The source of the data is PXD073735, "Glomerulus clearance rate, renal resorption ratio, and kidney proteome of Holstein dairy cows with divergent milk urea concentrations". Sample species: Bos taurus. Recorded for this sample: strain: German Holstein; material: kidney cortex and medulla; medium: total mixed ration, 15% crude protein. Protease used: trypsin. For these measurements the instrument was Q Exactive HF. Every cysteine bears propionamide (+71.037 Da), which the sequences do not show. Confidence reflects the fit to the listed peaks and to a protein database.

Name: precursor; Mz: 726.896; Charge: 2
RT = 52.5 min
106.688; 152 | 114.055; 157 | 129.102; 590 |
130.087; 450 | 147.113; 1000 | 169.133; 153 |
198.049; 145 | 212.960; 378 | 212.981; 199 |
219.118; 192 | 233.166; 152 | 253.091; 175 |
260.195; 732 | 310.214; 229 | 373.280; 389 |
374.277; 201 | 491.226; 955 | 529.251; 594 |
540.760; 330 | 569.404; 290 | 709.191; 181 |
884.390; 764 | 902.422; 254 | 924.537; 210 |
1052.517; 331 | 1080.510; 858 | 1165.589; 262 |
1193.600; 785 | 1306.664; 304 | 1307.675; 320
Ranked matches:
  AWRDPEEPVLLK | 99%
Chemical formula: C67H105N17O19; Calculated mass: 1451.7773 Da; Bond coverage: 6 of 11; Neutral mass: 1451.777 Da
What each peak is: 147.11 y1+ | 491.23 b8++ | 1080.51 b9+ | 1193.60 b10+ | 884.39 b7+ | 260.20 y2+ | 529.25 b4+ | 129.10 y1-H2O+ | 130.09 y1-NH3+ | 373.28 y3+ | 1052.52 a9+ | 540.76 b9++ | 1307.68 b11+ 13C | 1306.66 b11+ | 569.40 y5+ | 310.21 int(PVL) | 924.54 y8+